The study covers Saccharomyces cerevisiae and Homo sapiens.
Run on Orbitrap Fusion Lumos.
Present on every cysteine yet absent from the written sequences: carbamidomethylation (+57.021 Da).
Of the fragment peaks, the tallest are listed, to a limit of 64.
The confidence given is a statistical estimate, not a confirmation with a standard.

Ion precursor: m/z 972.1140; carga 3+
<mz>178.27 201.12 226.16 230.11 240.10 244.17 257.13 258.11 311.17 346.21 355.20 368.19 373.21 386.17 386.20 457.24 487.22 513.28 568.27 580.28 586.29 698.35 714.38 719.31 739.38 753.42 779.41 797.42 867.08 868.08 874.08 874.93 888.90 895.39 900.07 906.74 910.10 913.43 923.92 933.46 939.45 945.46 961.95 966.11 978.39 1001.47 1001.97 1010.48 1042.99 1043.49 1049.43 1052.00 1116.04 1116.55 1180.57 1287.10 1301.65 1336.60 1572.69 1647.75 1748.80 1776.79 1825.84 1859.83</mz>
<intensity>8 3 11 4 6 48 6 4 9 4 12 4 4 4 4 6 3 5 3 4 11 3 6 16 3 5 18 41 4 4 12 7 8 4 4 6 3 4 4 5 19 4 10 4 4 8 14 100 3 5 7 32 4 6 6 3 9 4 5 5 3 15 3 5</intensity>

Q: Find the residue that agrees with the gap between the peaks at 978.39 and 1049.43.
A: The residue matching the gap of 71.04 is alanine (A), residue mass 71.04.

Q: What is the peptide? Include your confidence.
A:
  VTQQEKT[+79.9663]PPPRPSPLEAGSDGCEEPK (0.99)

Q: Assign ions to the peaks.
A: 244.17 y2, 373.21 y3, 719.31 y6, 978.39 y9, 1049.43 y10, 1572.69 y15, 1825.84 y17, 913.43 y17 2+, 961.95 y18 2+, 1010.48 y19 2+, 201.12 b2, 457.24 b4, 586.29 b5, 714.38 b6, 895.39 b7, 933.46 b16 2+, 226.16 y2-H2O, 355.20 y3-H2O, 1001.47 y19-H2O 2+, 1001.97 y19-NH3 2+, 1052.00 y20-H3PO4 2+, 1116.04 y21-H3PO4 2+, 1180.57 y22-H3PO4 2+, 311.17 b3-H2O, 568.27 b5-H2O, 797.42 b7-H3PO4, 1287.10 b24-H3PO4 2+, 939.45 prec-H3PO4 3+, 966.11 prec-H2O 3+, 230.11 internal TQ, 240.10 internal QE-H2O, 257.13 internal QQ, 258.11 internal QE, 368.19 internal QEK-H2O, 386.17 internal QQE, 386.20 internal QEK, 487.22 internal TQQE, 1116.55 y21-H3PO4 2+ iso1

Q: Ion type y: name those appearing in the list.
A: y2, y3, y6, y9, y10, y15, y17, y18 and y19.